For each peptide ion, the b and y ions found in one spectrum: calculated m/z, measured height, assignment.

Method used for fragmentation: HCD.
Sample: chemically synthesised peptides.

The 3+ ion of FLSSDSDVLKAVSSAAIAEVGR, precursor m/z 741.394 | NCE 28
"175.119","0.010" (y1);
"232.140","0.020" (y2);
"261.160","0.265" (b2);
"331.209","0.041" (y3);
"348.192","0.041" (b3);
"460.251","0.102" (y4);
"531.289","0.224" (y5);
"546.782","0.010" (b10 2+);
"550.251","0.020" (b5);
"582.301","0.031" (b11 2+);
"629.859","0.041" (y13 2+);
"644.373","0.184" (y6);
"675.351","0.010" (b13 2+);
"686.401","0.031" (y14 2+);
"715.410","0.204" (y7);
"735.936","0.020" (y15 2+);
"754.386","0.020" (b15 2+);
"786.447","0.061" (y8);
"789.904","0.020" (b16 2+);
"793.449","0.031" (y16 2+);
"836.965","0.082" (y17 2+);
"851.378","0.020" (b8);
"873.479","0.092" (y9);
"894.479","0.061" (y18 2+);
"937.995","0.133" (y19 2+);
"960.511","0.245" (y10);
"964.462","0.041" (b9);
"981.511","1.000" (y20 2+);
"1038.053","0.092" (y21 2+);
"1059.579","0.061" (y11);
"1130.616","0.092" (y12);
"1163.594","0.041" (b11);
"1258.711","0.031" (y13);
"1262.663","0.020" (b12);
"1371.795","0.010" (y14)

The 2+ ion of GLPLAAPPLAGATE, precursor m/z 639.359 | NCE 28
"148.060","0.070" (y1);
"171.113","0.020" (b2);
"249.108","0.230" (y2);
"268.166","0.080" (b3);
"377.167","0.020" (y4);
"381.250","0.080" (b4);
"448.204","0.030" (y5);
"452.287","0.150" (b5);
"523.324","0.350" (b6);
"620.377","0.010" (b7);
"658.341","0.040" (y7);
"755.393","1.000" (y8);
"826.430","0.080" (y9);
"830.513","0.020" (b9);
"897.468","0.020" (y10);
"901.551","0.020" (b10);
"958.572","0.020" (b11);
"1029.609","0.040" (b12)

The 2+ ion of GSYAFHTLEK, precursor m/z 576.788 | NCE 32
"145.061","0.170" (b2);
"147.113","0.440" (y1);
"276.155","0.210" (y2);
"308.124","0.450" (b3);
"314.177","0.070" (y5 2+);
"379.161","0.230" (b4);
"387.711","0.160" (y6 2+);
"389.239","0.180" (y3);
"423.229","0.300" (y7 2+);
"439.214","0.040" (b8 2+);
"490.287","0.510" (y4);
"504.761","0.620" (y8 2+);
"548.277","0.200" (y9 2+);
"627.346","0.700" (y5);
"663.289","0.100" (b6);
"764.336","0.110" (b7);
"774.414","1.000" (y6);
"845.452","0.990" (y7);
"877.420","0.070" (b8);
"1006.463","0.150" (b9);
"1008.515","0.240" (y8)